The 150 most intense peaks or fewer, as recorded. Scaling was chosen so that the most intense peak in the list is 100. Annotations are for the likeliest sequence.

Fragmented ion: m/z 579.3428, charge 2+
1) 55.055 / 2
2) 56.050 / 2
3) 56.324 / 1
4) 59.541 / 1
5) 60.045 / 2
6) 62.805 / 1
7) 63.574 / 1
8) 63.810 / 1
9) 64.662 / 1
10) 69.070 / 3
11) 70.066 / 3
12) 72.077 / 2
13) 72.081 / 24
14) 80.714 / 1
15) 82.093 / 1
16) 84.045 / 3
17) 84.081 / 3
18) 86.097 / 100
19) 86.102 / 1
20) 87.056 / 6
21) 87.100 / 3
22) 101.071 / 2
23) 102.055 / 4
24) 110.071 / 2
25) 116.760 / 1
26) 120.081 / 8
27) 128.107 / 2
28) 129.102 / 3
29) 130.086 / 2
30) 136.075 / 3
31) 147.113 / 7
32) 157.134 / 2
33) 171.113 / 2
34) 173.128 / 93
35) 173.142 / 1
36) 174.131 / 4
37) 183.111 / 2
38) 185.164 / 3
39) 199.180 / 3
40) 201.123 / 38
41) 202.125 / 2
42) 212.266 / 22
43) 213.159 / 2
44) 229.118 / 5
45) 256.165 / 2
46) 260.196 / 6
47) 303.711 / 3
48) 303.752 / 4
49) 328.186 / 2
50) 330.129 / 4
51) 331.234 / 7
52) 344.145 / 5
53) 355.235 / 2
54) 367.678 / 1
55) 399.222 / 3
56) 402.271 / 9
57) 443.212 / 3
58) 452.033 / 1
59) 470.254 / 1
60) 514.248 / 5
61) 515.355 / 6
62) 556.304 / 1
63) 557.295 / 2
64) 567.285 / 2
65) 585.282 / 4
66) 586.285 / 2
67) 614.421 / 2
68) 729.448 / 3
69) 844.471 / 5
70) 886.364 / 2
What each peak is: y1 = 147.113, y2 = 260.196, y3 = 331.234, y4 = 402.271, y5 = 515.355, y6 = 614.421, y7 = 729.448, y8 = 844.471, b2 = 201.123, y1-H2O = 129.102, y1-NH3 = 130.086, b2-H2O = 183.111, a1 = 60.045, a2 = 173.128, internal VL-CO = 185.164, internal VL = 213.159, internal ID = 229.118, internal LAA = 256.165, internal DVL = 328.186, internal DDV = 330.129, internal IDD = 344.145, internal VLAA = 355.235, internal DVLA = 399.222, internal IDDV = 443.212, immonium V = 72.081, immonium K-NH3 = 84.081, immonium L/I = 86.097, immonium L/I iso1 = 87.100, a2 iso1 = 174.131, b2 iso1 = 202.125
Ranked matches: {"SLIDDVLAALK": "99%"}
Modifications: none
Elemental formula: C52H92N12O17
Calculated mass: 1156.6703 Da
Precursor error: +0.6 ppm
Intensity explained: 75%
Backbone bonds with an ion: 9 of 10
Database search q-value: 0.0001
Organism: Fructobacillus tropaeoli
Neutral mass: 1156.671 Da
Stretches of unproven order: S1-L2

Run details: The sample is from Fructobacillus tropaeoli. Recorded for this sample: strain: CRL 2034; material: cell-free extract; medium: MRSf; time: 24 h growth; extract: size-exclusion chromatography selenium peak fraction, trypsin digest. Proteins were digested with trypsin. For these measurements the instrument was Q Exactive HF and fragmentation was done by HCD.